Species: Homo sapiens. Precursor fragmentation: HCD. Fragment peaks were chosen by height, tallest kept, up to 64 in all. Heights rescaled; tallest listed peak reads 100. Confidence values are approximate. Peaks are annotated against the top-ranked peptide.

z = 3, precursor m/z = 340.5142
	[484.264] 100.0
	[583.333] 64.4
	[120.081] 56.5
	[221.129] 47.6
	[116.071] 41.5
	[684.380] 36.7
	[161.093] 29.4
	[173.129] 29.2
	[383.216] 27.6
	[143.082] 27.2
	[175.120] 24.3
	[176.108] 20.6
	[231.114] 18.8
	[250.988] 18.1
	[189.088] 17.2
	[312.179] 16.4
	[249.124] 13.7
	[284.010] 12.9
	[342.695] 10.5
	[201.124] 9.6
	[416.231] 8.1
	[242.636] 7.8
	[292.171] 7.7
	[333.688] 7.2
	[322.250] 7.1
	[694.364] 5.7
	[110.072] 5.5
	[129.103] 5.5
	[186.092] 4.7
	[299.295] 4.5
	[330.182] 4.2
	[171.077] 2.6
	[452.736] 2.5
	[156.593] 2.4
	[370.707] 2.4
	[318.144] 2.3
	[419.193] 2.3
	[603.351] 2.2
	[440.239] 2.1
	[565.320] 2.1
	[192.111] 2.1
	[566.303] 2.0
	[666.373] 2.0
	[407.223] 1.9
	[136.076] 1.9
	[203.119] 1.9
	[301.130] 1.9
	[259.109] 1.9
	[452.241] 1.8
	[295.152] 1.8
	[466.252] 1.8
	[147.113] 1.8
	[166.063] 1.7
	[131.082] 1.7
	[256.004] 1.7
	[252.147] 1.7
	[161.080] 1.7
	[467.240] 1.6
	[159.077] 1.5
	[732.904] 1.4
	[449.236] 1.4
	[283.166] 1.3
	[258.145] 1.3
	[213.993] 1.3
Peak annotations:
m/z 110.072: immonium H
m/z 120.081: immonium F
m/z 156.593: y2^2
m/z 161.093: a2
m/z 171.077: b2-H2O
m/z 173.129: internal TV-CO
m/z 175.120: y1
m/z 189.088: b2
m/z 192.111: y3^2
m/z 201.124: internal TV
m/z 221.129: internal TF-CO
m/z 231.114: internal TF-H2O
m/z 242.636: y4^2
m/z 249.124: internal TF
m/z 283.166: y5-H2O^2
m/z 292.171: y5^2
m/z 295.152: y2-NH3
m/z 312.179: y2
m/z 318.144: b3-H2O
m/z 333.688: y6-H2O^2
m/z 342.695: y6^2
m/z 383.216: y3
m/z 407.223: y7-H2O^2
m/z 416.231: y7^2
m/z 419.193: b4-H2O
m/z 466.252: y4-H2O
m/z 467.240: y4-NH3
m/z 484.264: y4
m/z 565.320: y5-H2O
m/z 566.303: y5-NH3
m/z 583.333: y5
m/z 666.373: y6-H2O
m/z 684.380: y6
Candidate: STFTVTAHR, 99%
Bond coverage: 7 of 8 | Taxon: Homo sapiens